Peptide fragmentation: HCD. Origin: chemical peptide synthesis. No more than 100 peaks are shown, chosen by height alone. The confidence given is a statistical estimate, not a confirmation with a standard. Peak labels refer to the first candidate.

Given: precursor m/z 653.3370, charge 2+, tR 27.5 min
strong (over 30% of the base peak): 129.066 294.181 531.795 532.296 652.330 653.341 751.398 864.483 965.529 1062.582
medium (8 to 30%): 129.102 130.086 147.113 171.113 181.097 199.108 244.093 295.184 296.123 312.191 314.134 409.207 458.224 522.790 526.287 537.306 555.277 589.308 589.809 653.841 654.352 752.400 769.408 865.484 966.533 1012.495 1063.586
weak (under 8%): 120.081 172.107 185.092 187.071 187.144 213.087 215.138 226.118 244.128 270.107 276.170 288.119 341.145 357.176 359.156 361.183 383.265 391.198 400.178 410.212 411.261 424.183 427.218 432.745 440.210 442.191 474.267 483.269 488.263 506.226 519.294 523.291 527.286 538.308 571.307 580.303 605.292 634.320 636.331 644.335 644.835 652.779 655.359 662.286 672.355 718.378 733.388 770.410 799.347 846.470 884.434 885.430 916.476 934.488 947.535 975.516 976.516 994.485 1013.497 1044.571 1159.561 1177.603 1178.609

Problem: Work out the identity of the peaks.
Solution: y1 = 147.11; y2 = 294.18; y3 = 409.21; y4 = 537.31; y6 = 751.40; y7 = 864.48; y7++ = 432.75; y8 = 965.53; y8++ = 483.27; y9 = 1062.58; y9++ = 531.80; y10 = 1177.60; y10++ = 589.31; b2 = 129.07; b3 = 244.09; b4 = 341.15; b5 = 442.19; b6 = 555.28; b10 = 1012.50; b11 = 1159.56; y1-H2O = 129.10; y1-NH3 = 130.09; y2-H2O = 276.17; y3-H2O = 391.20; y4-H2O = 519.29; y5-H2O = 634.32; y6-H2O = 733.39; y7-H2O = 846.47; y8-H2O++ = 474.27; y9-H2O = 1044.57; y9-H2O++ = 522.79; y10-H2O++ = 580.30; b5-H2O = 424.18; b7-H2O = 636.33; b10-H2O = 994.49; a6 = 527.29; precursor-H2O++ = 644.34; precursor++ = 653.34; internal PT-CO = 171.11; internal PT-H2O = 181.10; internal DP-CO = 185.09; internal AD = 187.07; internal TL-CO = 187.14; internal PT = 199.11; internal DP = 213.09; internal TL = 215.14; internal DK = 244.13; internal DPT-H2O = 296.12; internal PTL = 312.19; internal DPT = 314.13; internal DKD = 359.16; internal PTLV = 411.26; internal DPTL = 427.22; internal VDKD = 458.22; internal DKDF = 506.23; internal PTLVD = 526.29; Imm-F = 120.08; y2 isotope = 295.18; y3 isotope = 410.21; y9-H2O++ isotope = 523.29; y9++ isotope = 532.30; y4 isotope = 538.31; y10++ isotope = 589.81; precursor-H2O++ isotope = 644.84; precursor++ isotope = 653.84; y6 isotope = 752.40; y7 isotope = 865.48; y8 isotope = 966.53; b10 isotope = 1013.50; y9 isotope = 1063.59; y10 isotope = 1178.61

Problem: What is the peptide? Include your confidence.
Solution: GADPTLVDKDFK
Est. probability: 99%